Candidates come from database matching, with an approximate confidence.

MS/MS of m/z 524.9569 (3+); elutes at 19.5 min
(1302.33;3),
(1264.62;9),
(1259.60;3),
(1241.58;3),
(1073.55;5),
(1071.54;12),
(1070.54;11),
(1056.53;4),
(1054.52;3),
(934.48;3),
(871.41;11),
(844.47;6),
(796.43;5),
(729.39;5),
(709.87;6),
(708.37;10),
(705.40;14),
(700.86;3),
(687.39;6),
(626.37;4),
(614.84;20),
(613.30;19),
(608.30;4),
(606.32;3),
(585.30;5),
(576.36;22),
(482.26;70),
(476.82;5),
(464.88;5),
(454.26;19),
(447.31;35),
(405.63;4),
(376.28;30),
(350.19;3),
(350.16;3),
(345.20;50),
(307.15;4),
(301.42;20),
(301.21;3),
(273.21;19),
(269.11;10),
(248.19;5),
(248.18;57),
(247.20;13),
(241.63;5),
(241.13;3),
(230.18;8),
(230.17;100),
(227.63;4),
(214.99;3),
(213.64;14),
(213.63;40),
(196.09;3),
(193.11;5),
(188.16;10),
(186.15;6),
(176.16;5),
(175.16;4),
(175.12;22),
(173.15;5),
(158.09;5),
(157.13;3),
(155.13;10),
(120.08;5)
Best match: [TMT6plex]-DHMVREEAK[TMT6plex] (confidence 99%)
Modifications: a TMT 6/10/11-plex tag on the N-terminus and a TMT 6/10/11-plex tag on K9; Molecular formula: C61[13C]8H115N17[15N]2O20S; Share of listed intensity explained: 50%; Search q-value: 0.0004; From protein: Protein unc-13 homolog A (Unc13a, Q4KUS2); Residues: 1453-1461; Species: Mus musculus; Precursor neutral mass: 1571.849 Da; Stretches of unproven order: V4-R5
Assignments: 230.17 tag ion | 241.63 b2++ | 307.15 b3++ | 345.20 b1 | 376.28 y1 | 447.31 y2 | 454.26 a2 | 482.26 b2 | 576.36 y3 | 585.30 a3 | 606.32 y8-NH3++ | 613.30 b3 | 614.84 y8++ | 687.39 y4-H2O | 705.40 y4 | 844.47 y5-NH3

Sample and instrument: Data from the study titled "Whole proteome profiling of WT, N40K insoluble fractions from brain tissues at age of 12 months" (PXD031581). Taxon: Mus musculus. Sample conditions: run type: fraction series; material: hippocampus; time: 12 months of age; extract: RIPA-insoluble fraction (8 M urea, 2% SDS); tmt mix: wild type and N40K transgenic; fraction: 28. Digestion enzyme: trypsin. Precursors were fragmented using HCD; instrument: Q Exactive HF.